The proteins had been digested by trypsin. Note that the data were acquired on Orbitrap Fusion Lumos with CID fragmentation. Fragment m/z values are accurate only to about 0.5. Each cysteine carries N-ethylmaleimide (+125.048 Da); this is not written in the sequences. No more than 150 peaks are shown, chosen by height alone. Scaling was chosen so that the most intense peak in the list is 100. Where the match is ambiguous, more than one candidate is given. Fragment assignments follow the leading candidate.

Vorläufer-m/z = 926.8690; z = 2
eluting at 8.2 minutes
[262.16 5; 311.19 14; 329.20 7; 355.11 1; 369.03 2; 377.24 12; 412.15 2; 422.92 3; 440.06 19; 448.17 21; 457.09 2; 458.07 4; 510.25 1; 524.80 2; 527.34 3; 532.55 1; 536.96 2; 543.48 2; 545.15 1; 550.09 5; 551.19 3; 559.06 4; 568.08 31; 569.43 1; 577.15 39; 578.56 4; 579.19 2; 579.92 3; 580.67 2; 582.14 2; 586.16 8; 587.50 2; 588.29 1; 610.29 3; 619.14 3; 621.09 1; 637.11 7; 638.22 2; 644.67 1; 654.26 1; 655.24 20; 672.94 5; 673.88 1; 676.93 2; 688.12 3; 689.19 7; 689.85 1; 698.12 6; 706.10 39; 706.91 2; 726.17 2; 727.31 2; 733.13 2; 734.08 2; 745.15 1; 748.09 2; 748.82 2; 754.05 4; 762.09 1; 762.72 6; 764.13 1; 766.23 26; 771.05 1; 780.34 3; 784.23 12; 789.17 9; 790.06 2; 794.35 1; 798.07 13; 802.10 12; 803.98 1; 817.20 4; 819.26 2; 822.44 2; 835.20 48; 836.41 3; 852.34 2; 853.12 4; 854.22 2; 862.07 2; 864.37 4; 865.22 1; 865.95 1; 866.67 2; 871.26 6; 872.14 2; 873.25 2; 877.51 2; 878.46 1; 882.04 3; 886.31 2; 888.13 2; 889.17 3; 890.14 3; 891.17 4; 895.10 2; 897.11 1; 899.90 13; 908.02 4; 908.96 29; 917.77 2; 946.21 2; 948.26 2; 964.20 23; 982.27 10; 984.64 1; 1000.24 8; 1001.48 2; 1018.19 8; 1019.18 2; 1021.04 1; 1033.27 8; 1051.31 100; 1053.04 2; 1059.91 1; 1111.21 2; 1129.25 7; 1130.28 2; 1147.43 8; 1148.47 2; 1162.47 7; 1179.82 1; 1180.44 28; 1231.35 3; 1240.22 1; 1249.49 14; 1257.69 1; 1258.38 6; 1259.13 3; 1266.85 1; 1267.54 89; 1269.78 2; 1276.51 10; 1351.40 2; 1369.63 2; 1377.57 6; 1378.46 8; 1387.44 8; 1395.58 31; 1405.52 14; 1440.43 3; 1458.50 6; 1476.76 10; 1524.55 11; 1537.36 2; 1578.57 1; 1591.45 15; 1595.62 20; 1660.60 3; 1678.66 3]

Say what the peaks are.
262.16,y_2
311.19,b_3-H2O
329.20,b_3
377.24,y_3
440.06,b_4-H2O
448.17,y_4
458.07,b_4
568.08,b_5-H2O
577.15,y_5
586.16,b_5
655.24,b_6-H2O
706.10,y_6
706.91,y_6 13C
762.72,y_13 2+
784.23,b_7-H2O
802.10,b_7
817.20,y_7-H2O
835.20,y_7
871.26,b_8-H2O
889.17,b_8
964.20,y_8
1000.24,b_9-H2O
1018.19,b_9
1019.18,b_9 13C
1033.27,y_9-H2O
1051.31,y_9
1129.25,b_10-H2O
1147.43,b_10
1148.47,b_10 13C
1162.47,y_10-H2O
1180.44,y_10
1249.49,y_11-H2O
1258.38,b_11-H2O
1267.54,y_11
1276.51,b_11
1378.46,y_12-NH3
1387.44,b_12-H2O
1395.58,y_12
1405.52,b_12
1458.50,b_13-H2O
1476.76,b_13
1524.55,y_13
1591.45,b_14
1595.62,y_14
1660.60,b_15-H2O
1678.66,b_15

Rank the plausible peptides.
  EQAEQSESEEEEADSR: 0.99